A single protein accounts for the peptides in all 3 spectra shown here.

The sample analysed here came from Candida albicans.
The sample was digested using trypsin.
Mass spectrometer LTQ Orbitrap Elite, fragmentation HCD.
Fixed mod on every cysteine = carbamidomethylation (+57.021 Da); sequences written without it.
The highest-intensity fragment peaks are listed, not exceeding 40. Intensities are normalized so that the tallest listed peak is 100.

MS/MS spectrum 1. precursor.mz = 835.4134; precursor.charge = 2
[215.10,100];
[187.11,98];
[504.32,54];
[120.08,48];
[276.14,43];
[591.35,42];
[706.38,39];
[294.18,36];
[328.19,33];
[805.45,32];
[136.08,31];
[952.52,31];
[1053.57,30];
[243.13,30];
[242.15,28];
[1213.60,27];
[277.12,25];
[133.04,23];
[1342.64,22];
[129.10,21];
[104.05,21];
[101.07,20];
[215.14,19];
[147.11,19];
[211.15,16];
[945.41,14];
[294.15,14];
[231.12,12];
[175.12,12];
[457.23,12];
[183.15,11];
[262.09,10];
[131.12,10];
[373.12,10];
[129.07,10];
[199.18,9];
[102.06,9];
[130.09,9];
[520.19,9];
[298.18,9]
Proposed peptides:
1) DVIECTFVDSPLFK, probability 0.99
Peak identities:
102.06  immonium E
120.08  immonium F
129.10  y1-H2O
130.09  y1-NH3
133.04  immonium C(cam)
147.11  y1
183.15  internal PL-CO
187.11  a2
211.15  internal PL
215.10  b2
243.13  internal IE
262.09  internal CT
294.18  y2
298.18  internal SPL
328.19  b3
457.23  b4
504.32  y4
591.35  y5
706.38  y6
805.45  y7
952.52  y8
1053.57  y9
1213.60  y10
1342.64  y11

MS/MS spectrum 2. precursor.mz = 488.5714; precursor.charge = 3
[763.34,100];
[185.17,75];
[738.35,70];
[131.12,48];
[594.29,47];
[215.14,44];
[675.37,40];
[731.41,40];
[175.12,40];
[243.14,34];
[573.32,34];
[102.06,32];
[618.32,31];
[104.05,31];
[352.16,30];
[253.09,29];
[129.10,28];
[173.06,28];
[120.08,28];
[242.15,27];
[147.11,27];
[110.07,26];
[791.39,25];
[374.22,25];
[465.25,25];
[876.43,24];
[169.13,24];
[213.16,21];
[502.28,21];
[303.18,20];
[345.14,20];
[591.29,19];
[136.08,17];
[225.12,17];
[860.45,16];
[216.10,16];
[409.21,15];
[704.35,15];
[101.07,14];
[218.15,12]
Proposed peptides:
1) DGAGSATLSMAQAGAR, probability 0.99
Peak identities:
101.07  immonium Q
104.05  immonium M
173.06  b2
175.12  y1
216.10  a3
303.18  y3
374.22  y4
502.28  y5
573.32  y6
704.35  y7
791.39  y8
Apparently also in the isolation window: HDVIEPVSQEIAK [z=3] - y1 147.11, y2 218.15, b2 253.09, b3 352.16, b4 465.25, b5 594.29, y6 675.37

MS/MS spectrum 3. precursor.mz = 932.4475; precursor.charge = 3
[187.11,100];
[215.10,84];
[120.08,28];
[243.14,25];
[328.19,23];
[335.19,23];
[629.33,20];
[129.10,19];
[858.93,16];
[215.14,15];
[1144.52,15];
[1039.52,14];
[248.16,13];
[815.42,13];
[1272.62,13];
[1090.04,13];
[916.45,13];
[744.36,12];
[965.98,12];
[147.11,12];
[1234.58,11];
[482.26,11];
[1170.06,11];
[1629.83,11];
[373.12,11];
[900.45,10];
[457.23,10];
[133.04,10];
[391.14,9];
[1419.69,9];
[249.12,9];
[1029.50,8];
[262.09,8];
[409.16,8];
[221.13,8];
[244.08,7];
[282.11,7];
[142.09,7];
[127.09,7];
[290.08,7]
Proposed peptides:
1) DVIECTFVDSPLFKDEGVDFFSTK, probability 0.99
Peak identities:
120.08  immonium F
129.10  y1-H2O
133.04  immonium C(cam)
147.11  y1
187.11  a2
215.10  b2
221.13  internal TF-CO
243.14  internal IE
244.08  internal CT-H2O
248.16  y2
249.12  internal TF
262.09  internal CT
290.08  internal EC
328.19  b3
335.19  y3
409.16  internal CTF
457.23  b4
482.26  y4
629.33  y5
744.36  y6
815.42  y14^2+
858.93  y15^2+
900.45  y8
916.45  y16^2+
965.98  y17^2+
1029.50  y9
1039.52  y18^2+
1090.04  y19^2+
1144.52  y10
1170.06  y20^2+
1234.58  y21^2+
1272.62  y11
1419.69  y12
1629.83  y14

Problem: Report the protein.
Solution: Malate dehydrogenase (MDH1-1, Q5AMP4).

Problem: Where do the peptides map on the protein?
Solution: DGAGSATLSMAQAGAR (233-248), DVIECTFVDSPLFK (262-275), DVIECTFVDSPLFKDEGVDFFSTK (262-285).

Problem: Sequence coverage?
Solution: A total of 40 of 332 residues (12%).